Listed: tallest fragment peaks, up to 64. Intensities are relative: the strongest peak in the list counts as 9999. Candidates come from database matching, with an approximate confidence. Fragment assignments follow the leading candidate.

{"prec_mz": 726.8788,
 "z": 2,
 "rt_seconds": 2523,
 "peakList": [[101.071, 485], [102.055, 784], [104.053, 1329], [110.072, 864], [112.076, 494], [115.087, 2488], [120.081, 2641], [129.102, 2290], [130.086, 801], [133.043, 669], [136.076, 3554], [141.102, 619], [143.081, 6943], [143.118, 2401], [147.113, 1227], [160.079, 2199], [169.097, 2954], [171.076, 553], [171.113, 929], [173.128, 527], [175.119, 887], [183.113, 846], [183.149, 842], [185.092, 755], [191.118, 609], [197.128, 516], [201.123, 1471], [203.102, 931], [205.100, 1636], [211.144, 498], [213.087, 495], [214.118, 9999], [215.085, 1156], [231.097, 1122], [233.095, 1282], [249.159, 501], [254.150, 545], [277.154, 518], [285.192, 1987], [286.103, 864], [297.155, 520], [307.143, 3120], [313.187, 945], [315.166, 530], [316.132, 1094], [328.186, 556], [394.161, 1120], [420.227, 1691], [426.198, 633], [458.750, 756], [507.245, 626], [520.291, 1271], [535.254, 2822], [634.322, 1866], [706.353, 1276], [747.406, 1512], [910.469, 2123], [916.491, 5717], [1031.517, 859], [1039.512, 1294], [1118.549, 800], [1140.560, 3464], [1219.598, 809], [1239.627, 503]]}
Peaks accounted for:
102.055  immonium E
115.087  a2
129.102  y1-H2O
130.086  y1-NH3
133.043  immonium C(cam)
136.076  immonium Y
143.081  b2
143.118  AV-CO internal
147.113  y1
171.113  AV internal
173.128  VT-CO internal
183.113  VT-H2O internal
201.123  VT internal
203.102  TE-CO internal
213.087  TE-H2O internal
214.118  b3
231.097  TE internal
249.159  YL-CO internal
277.154  YL internal
285.192  a4
307.143  y2
313.187  b4
328.186  LVD internal
394.161  TEY internal
420.227  y3
507.245  TEYL internal
535.254  y4
634.322  y5
747.406  y6
910.469  y7
1039.512  y8
1140.560  y9
1239.627  y10
Suggested sequence: AAAVTEYLVDLC[+57.0215]K
How sure: very high
Modified residues: carbamidomethylation on C12
Mass error: +6.9 ppm
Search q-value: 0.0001
Measured neutral mass: 1451.743 Da
Order not fixed by the main ion series: none

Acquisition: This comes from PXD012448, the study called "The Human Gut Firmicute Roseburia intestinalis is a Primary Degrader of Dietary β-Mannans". Sample species: Roseburia intestinalis L1-82. Sample details: strain: L1-82; genome: PRJNA30005; medium: YCFA with 0.5% glucose; time: mid-exponential phase. The proteins were cleaved with trypsin. Data were collected with HCD fragmentation on Q Exactive.